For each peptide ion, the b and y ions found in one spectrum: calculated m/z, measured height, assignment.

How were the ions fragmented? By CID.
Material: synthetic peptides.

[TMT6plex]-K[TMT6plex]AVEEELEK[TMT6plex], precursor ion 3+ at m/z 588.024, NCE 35
'188.642': 1 y1++
'294.218': 9 b1++
'329.736': 20 b2++
'376.276': 34 y1
'379.270': 32 b3++
'443.792': 55 b4++
'503.269': 3 y6++
'505.318': 37 y2
'508.313': 54 b5++
'552.803': 1 y7++
'572.834': 100 b6++
'618.402': 32 y3
'629.376': 47 b7++
'658.465': 3 b2
'693.898': 40 b8++
'747.445': 20 y4
'757.534': 7 b3
'876.488': 19 y5
'886.576': 5 b4
'1005.530': 12 y6
'1015.619': 4 b5
'1104.599': 3 y7
'1144.661': 3 b6
'1175.636': 4 y8
'1257.745': 2 b7
'1386.788': 2 b8

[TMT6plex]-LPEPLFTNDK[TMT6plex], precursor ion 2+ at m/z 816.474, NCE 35
'343.254': 45 b1
'376.276': 36 y1
'440.307': 1 b2
'491.303': 5 y2
'532.303': 20 y7++
'569.350': 28 b3
'605.346': 7 y3
'645.351': 15 y9++
'706.393': 15 y4
'779.486': 6 b5
'853.462': 14 y5
'926.555': 6 b6
'966.546': 2 y6
'1027.603': 1 b7
'1063.599': 48 y7
'1141.646': 2 b8
'1192.641': 2 y8
'1256.672': 28 b9
'1289.694': 100 y9

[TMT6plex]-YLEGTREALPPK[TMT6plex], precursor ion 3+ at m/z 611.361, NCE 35
'188.642': 2 y1++
'237.168': 4 y2++
'285.694': 18 y3++
'376.276': 52 y1
'377.755': 2 y5++
'393.234': 15 b1
'473.328': 37 y2
'475.269': 23 b6++
'506.318': 15 b2
'520.327': 4 y7++
'539.790': 29 b7++
'570.381': 96 y3
'575.309': 27 b8++
'599.361': 100 y9++
'631.851': 52 b9++
'635.360': 45 b3
'663.883': 8 y10++
'680.377': 15 b10++
'683.465': 12 y4
'692.382': 6 b4
'720.425': 39 y11++
'728.904': 5 b11++
'754.502': 7 y5
'793.429': 10 b5
'883.545': 8 y6
'1039.646': 1 y7
'1078.573': 1 b7
'1149.610': 3 b8
'1262.694': 17 b9

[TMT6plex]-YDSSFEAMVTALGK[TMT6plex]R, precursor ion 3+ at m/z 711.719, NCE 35
'351.745': 2 y4++
'387.263': 3 y5++
'393.234': 8 b1
'437.787': 4 y6++
'487.321': 6 y7++
'508.260': 44 b2
'532.377': 2 y2
'552.842': 5 y8++
'588.360': 40 y9++
'589.398': 19 y3
'595.292': 6 b3
'652.882': 6 y10++
'682.325': 16 b4
'726.416': 8 y11++
'769.932': 12 y12++
'773.519': 12 y5
'813.448': 100 y13++
'829.393': 14 b5
'870.961': 30 y14++
'874.567': 30 y6
'958.436': 28 b6
'973.636': 16 y7
'980.018': 41 b14++
'1029.473': 36 b7
'1104.676': 6 y8
'1160.513': 14 b8
'1175.713': 5 y9
'1259.582': 5 b9
'1304.756': 2 y10
'1431.666': 1 b11
'1451.824': 1 y11
'1544.750': 1 b12

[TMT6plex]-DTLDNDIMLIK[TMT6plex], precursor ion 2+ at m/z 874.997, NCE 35
'345.197': 15 b1
'376.276': 44 y1
'446.245': 8 b2
'489.360': 21 y2
'559.329': 12 b3
'602.444': 21 y3
'674.356': 100 b4
'733.484': 31 y4
'788.399': 10 b5
'846.568': 64 y5
'903.426': 74 b6
'961.595': 8 y6
'1016.510': 26 b7
'1075.638': 57 y7
'1147.550': 25 b8
'1190.665': 16 y8
'1260.634': 25 b9
'1303.749': 7 y9
'1373.718': 23 b10
'1404.797': 8 y10

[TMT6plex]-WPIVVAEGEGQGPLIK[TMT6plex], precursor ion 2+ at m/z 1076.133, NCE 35
'376.276': 42 y1
'416.250': 67 b1
'489.360': 16 y2
'513.302': 6 b2
'564.335': 1 y9++
'602.444': 3 y3
'626.386': 39 b3
'699.497': 37 y4
'725.455': 70 b4
'756.518': 73 y5
'824.523': 63 b5
'868.511': 7 y15++
'884.577': 10 y6
'895.560': 37 b6
'941.598': 74 y7
'1024.603': 56 b7
'1081.624': 5 b8
'1127.662': 72 y9
'1210.667': 40 b9
'1256.705': 35 y10
'1267.688': 11 b10
'1327.742': 79 y11
'1395.747': 32 b11
'1426.810': 49 y12
'1452.768': 19 b12
'1525.879': 23 y13
'1638.963': 5 y14
'1662.905': 12 b14
'1736.016': 100 y15
'1775.989': 26 b15